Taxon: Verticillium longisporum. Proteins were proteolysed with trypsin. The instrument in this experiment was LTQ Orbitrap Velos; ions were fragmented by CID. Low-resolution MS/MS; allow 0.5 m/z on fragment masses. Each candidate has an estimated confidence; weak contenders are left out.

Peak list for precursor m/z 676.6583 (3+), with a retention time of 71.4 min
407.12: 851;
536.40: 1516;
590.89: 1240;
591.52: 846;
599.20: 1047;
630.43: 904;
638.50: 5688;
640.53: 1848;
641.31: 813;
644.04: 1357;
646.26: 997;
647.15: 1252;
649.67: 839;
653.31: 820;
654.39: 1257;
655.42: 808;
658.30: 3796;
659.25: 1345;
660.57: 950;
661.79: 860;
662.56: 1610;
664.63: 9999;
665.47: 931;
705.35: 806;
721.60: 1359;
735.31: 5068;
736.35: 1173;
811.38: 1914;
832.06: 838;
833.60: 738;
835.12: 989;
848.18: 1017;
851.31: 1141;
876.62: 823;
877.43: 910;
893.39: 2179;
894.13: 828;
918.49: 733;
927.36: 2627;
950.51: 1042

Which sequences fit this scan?
M[+15.9949]SLVM[+15.9949]AWVETIAQEMTR - near certain, 99%

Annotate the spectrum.
407.12 = y3 | 536.40 = y4 | 664.63 = y5 | 735.31 = y6 | 851.31 = b7 | 950.51 = b8 | 590.89 = b10²⁺ | 811.38 = b14²⁺ | 833.60 = b7-H2O | 638.50 = b11-H2O²⁺ | 918.49 = b16-H2O²⁺ | 736.35 = y6 M+1